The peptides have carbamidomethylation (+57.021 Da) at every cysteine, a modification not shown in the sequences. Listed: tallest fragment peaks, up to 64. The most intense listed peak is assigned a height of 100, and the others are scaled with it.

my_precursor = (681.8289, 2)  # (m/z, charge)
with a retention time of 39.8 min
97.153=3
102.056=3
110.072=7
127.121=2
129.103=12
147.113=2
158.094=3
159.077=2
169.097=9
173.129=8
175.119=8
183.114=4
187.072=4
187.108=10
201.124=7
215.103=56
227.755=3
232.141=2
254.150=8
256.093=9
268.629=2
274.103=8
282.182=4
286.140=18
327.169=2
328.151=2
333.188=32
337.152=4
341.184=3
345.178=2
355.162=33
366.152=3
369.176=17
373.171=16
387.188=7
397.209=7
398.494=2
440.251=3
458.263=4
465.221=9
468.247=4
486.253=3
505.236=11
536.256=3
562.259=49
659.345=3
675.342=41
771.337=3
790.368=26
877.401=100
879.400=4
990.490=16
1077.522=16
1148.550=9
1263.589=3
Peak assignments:
mz,ion
175.12,y1
232.14,y2
333.19,y3
505.24,y5
562.26,y6
675.34,y7
790.37,y8
877.40,y9
990.49,y10
1077.52,y11
1148.55,y12
1263.59,y13
215.10,b2
286.14,b3
373.17,b4
486.25,b5
158.09,y1-NH3
355.16,b4-H2O
468.25,b5-H2O
187.11,a2
345.18,a4
458.26,a5
159.08,internal-AS
173.13,internal-SI-CO
183.11,internal-SI-H2O
187.07,internal-DA
201.12,internal-SI
256.09,internal-DAS-H2O
274.10,internal-DAS
387.19,internal-DASI
Sequence: VDASISDIGGDTGR - very high
Modifications: none
Molecular formula: C54H91N17O24
Share of listed intensity explained: 81%
Bond coverage: 12 of 13
Protein: Surface antigen (D15) (Pden_2679, A1B5H2)
Position in protein: 334-347

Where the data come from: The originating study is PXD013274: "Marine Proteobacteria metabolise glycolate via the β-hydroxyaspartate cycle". Organism: Paracoccus denitrificans PD1222. Conditions of this sample: strain: PD1222; material: cells; time: mid-exponential phase; extract: SDS lysate, tryptic peptides (SP3). Proteins were subjected to digestion with trypsin. Instrument = Q Exactive.